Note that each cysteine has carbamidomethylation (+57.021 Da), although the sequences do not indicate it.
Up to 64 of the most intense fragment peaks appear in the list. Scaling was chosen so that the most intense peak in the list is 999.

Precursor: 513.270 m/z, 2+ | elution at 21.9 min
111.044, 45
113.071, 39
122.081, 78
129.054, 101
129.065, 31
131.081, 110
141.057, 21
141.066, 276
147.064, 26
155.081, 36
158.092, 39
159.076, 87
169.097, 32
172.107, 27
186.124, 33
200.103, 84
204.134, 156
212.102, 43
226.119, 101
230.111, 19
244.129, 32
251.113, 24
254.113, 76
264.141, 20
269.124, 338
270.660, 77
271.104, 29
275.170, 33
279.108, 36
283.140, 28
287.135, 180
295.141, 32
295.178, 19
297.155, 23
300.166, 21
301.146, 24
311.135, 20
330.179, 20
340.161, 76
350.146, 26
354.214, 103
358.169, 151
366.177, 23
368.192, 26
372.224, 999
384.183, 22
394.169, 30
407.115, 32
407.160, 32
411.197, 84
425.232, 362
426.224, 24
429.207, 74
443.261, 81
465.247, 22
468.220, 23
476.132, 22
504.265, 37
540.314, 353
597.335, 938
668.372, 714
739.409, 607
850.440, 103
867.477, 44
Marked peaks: y(2) +GK = 204.134; y(3) +A = 275.170; y(4) +P = 372.224; y(5) +A = 443.261; y(6) +P = 540.314; y(6) 2+ = 270.660; y(7) +G = 597.335; y(8) +A = 668.372; y(9) +A = 739.409; b(2) +GT = 159.076; b(3) +Q = 287.135; b(4) +A = 358.169; b(5) +A = 429.207; y(2)-H2O = 186.124; y(4)-H2O = 354.214; y(10)-NH3 = 850.440; b(2)-H2O = 141.066; b(3)-H2O = 269.124; b(4)-H2O = 340.161; b(5)-H2O = 411.197; b(6)-H2O = 468.220; a(2) = 131.081; a(4) = 330.179; p-H2O 2+ = 504.265; int. AG = 129.065; int. GP = 155.081; int. PA = 169.097; int. QA-CO = 172.107; int. QA = 200.103; int. TQ-H2O = 212.102; int. AGP = 226.119; int. TQ = 230.111; int. AAGP = 297.155
ID: GTQAAGPAPAGK 99%
Formula: C43H72N14O15
Bond coverage: 9 of 11
Taxon: Homo sapiens
Precursor neutral mass: 1024.525 Da

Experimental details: Organism of origin: Homo sapiens. Note that fragmentation was by HCD.